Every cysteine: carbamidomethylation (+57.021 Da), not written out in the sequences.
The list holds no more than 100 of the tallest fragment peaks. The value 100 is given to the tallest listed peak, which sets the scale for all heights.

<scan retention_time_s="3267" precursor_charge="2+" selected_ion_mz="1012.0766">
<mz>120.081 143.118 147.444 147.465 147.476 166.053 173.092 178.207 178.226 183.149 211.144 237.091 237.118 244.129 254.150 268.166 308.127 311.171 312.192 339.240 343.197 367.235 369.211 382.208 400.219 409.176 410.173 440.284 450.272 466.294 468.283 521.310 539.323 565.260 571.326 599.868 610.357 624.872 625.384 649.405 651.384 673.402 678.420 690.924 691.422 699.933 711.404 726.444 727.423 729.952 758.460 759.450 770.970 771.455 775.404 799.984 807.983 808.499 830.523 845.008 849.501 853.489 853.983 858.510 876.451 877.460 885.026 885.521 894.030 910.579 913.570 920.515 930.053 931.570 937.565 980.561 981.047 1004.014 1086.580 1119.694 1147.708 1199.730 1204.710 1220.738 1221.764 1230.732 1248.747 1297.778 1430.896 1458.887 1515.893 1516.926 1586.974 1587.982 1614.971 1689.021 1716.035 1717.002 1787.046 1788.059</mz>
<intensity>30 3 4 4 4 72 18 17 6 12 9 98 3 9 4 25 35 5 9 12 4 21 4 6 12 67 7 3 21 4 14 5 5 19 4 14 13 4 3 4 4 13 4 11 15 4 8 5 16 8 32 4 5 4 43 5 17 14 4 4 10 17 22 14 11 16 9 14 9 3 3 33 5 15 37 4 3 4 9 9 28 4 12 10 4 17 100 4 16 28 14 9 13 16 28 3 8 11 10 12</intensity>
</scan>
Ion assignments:
mz,ion
166.053,y1
237.091,y2
308.127,y3
409.176,y4
565.260,y6
775.404,y8
876.451,y9
1086.580,y11
853.489,y17(2+)
571.326,b6
727.423,b7
937.565,b9
1147.708,b11
1248.747,b12
624.872,b12(2+)
673.402,b13(2+)
1458.887,b14
729.952,b14(2+)
1515.893,b15
758.460,b15(2+)
1614.971,b16
807.983,b16(2+)
1716.035,b17
858.510,b17(2+)
1787.046,b18
894.030,b18(2+)
173.092,y2-64
244.129,y3-64
711.404,y8-64
1230.732,b12-18
849.501,b17-18(2+)
885.026,b18-18(2+)
885.521,b18-17(2+)
143.118,a2
1119.694,a11
1220.738,a12
1430.896,a14
1586.974,a16
183.149,int. PL-28
211.144,int. PL
254.150,int. PGV
268.166,int. PIG
312.192,int. PIT
343.197,int. VTAA
367.235,int. PIGV
369.211,int. TPIG
468.283,int. PIGVT
539.323,int. PIGVTA
120.081,imm. F
410.173,y4 iso1
625.384,b12(2+) iso1
853.983,y17(2+) iso1
1587.982,a16 iso1
1788.059,b18 iso1
Likeliest peptide: GLFPGVRPLPITPIGVTAAM(+15.99) (very strong, 99%)
Molecular formula: C94H155N23O24S
Error: +2.5 ppm
Explained intensity: 75%
Bond coverage: 13 of 19
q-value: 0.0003
Neutral mass: 2022.139 Da
Cleavage: one end was not made by the enzyme
Order not shown by the fragments: G1-F3, P4-V6, P8-L9, P10-I11

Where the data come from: Recorded for this sample: run type: standard; material: synthetic tryptic peptide pool. The peptide ions were fragmented by HCD; the mass spectrometer was Orbitrap Fusion ETD. Origin: chemical peptide synthesis.